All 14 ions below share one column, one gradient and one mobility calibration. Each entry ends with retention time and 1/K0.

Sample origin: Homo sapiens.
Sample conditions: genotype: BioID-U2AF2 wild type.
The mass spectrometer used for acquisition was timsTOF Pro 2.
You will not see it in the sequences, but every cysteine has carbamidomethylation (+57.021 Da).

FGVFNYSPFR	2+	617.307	81.9	0.918
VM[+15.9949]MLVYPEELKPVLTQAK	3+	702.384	80.0	0.984
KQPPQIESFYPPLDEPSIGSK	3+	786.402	73.6	0.929
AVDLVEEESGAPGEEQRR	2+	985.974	45.5	1.195
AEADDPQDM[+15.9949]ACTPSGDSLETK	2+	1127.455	44.8	1.223
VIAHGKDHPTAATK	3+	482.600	30.8	0.865
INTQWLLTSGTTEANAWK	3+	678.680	82.2	0.986
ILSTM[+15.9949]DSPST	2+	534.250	42.2	0.900
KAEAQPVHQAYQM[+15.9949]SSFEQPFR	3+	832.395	50.3	0.985
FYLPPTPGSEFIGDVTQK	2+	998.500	87.4	1.186
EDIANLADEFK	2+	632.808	72.6	0.962
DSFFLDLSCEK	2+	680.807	80.9	0.971
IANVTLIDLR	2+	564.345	72.0	0.918
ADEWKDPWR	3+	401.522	51.9	0.758